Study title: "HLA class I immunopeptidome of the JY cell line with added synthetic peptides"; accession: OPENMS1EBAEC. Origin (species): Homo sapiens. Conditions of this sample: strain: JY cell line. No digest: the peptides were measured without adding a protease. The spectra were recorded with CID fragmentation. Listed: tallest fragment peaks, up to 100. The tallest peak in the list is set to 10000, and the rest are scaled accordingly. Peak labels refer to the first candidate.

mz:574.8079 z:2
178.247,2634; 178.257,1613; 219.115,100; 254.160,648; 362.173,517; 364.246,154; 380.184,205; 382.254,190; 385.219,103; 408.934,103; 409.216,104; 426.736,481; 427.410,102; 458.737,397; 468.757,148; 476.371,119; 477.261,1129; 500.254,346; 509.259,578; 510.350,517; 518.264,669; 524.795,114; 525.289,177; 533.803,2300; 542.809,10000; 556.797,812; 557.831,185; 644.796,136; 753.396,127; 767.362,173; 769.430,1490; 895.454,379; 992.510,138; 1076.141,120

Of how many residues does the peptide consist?
Residues: 10.

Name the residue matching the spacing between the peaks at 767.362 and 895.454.
With a residue mass of 128.095, lysine (K) matches the gap of 128.092.

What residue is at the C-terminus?
That is leucine or isoleucine (L/I).

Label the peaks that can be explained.
254.160 (b2) | 362.173 (y3-H2O) | 364.246 (b3-H2O) | 380.184 (y3) | 382.254 (b3) | 385.219 (b7++) | 458.737 (b8++) | 500.254 (b9-H2O++) | 509.259 (b9++) | 510.350 (b4) | 542.809 (precursor-CH4SO++) | 767.362 (y7) | 769.430 (b7) | 895.454 (y8) | 992.510 (y9)

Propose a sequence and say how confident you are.
RPKKSGDM(ox)TL - confident

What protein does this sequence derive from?
Biorientation of chromosomes in cell division protein 1-like 1 (BOD1L1, Q8NFC6), residues 1104 to 1113.